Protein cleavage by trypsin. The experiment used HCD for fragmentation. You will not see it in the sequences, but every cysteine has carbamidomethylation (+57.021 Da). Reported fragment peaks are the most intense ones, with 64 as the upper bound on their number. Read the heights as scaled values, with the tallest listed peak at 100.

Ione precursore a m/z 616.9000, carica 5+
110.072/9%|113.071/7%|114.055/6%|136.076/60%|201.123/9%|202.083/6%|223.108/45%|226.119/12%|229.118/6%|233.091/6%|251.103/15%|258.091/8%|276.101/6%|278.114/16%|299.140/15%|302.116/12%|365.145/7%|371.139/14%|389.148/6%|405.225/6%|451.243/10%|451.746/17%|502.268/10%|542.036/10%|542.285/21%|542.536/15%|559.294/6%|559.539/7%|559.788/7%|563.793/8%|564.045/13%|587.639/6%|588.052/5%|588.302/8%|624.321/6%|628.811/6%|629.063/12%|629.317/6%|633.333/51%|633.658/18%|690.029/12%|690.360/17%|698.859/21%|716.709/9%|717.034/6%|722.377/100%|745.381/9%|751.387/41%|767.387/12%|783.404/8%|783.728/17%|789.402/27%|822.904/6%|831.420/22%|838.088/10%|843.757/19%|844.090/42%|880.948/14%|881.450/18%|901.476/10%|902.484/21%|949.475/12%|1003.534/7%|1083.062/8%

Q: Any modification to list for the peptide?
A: Yes. To report: acetylation on the N-terminus.

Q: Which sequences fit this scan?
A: {"[Acetyl]-AGMSYYNSPGLHVQHMGTSHGITRPSPR": "near certain, 99%"}

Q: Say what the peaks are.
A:
722.377,y20^3
136.076,immonium Y
633.333,y12^2
223.108,internal-SY-CO
844.090,y23^3+i
751.387,y21^3
789.402,y22^3
831.420,y15^2
698.859,y13^2
843.757,y23^3
881.450,y16^2+i
690.360,y19^3+i
278.114,internal-YN
251.103,internal-SY
371.139,b4-H2O
880.948,y16^2
690.029,y19^3
302.116,b3
767.387,y14^2
949.475,y17^2
110.072,immonium H
258.091,internal-GMS-H2O
1083.062,y20^2
365.145,internal-YNS
1003.534,y9-NH3
587.639,y16^3
276.101,internal-GMS
389.148,b4
822.904,y15-NH3^2
202.083,internal-NS
233.091,internal-SY-H2O
114.055,b1
405.225,internal-PGLH

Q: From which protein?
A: Coiled-coil domain-containing protein 6 (CCDC6, Q16204), residues 388 to 415.

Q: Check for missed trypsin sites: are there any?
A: The peptide contains none.

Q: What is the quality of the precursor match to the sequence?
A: Theoretical m/z = 616.8974, thus error = +4.3 ppm.